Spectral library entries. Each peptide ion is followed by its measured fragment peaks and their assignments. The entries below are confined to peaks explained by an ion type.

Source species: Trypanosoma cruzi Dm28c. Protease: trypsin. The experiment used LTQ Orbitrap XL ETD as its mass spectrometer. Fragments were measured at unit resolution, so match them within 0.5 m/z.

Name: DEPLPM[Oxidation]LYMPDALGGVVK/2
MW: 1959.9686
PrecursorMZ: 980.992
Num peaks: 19
455.2 4 b4
459.2 4 y5
643.4 5 y7
754.1 100 y14++
812.3 4 b7
855.4 32 y9
856.4 16 y9 13C
859.1 70 y16++
923.4 4 y17++
986.6 8 y10
987.6 5 y10 13C
1106.4 9 b9
1107.5 4 b9 13C
1149.4 22 y11
1150.5 12 y11 13C
1262.6 7 y12
1263.6 6 y12 13C
1506.7 18 y14
1507.7 17 y14 13C
Match probability: 98%

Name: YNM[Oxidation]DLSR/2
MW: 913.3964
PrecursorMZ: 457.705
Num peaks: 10
175.1 95 y1
261.1 30 b2-NH3
262.2 67 y2
278.1 34 b2
375.3 49 y3
376.3 55 y6++
490.3 54 y4
637.4 100 y5
638.4 27 y5 13C
751.4 41 y6
Match probability: 99%

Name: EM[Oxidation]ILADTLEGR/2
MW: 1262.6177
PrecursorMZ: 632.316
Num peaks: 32
232.1 7 y2
259.1 15 b2-H2O
277.1 5 b2
344.2 16 y3-NH3
361.2 13 y3
372.1 47 b3-H2O
373.2 5 b3-H2O 13C
390.2 7 b3
457.2 9 y4-NH3
458.2 3 y4-NH3 13C
474.2 15 y4
485.2 46 b4-H2O
486.3 8 b4-H2O 13C
494.3 5 y9++
503.3 4 b4
556.3 25 b5-H2O
575.3 28 y5
576.2 5 y5 13C
672.4 10 y6-H2O
690.4 77 y6
691.3 23 y6 13C
743.4 9 y7-H2O
761.4 100 y7
762.3 28 y7 13C
772.4 15 b7-H2O
773.4 4 b7-H2O 13C
790.4 3 b7
856.4 4 y8-H2O
874.5 35 y8
875.5 11 y8 13C
987.5 17 y9
988.5 6 y9 13C
Match probability: 99%

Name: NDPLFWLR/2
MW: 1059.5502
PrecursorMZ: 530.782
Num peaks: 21
212.1 3 b2-H2O
213.1 3 b2-NH3
230.1 15 b2
288.2 6 y2
310.2 2 b3-NH3
327.2 3 b3
416.4 100 y6++
423.2 7 b4-NH3
440.3 6 b4
474.1 38 y7++ or y3
570.3 3 b5-NH3
587.4 16 b5
588.4 4 b5 13C
621.4 23 y4
622.3 6 y4 13C
734.4 6 y5
735.4 3 y5 13C
773.5 3 b6
831.5 74 y6
832.5 30 y6 13C
886.4 3 b7
Match probability: 99%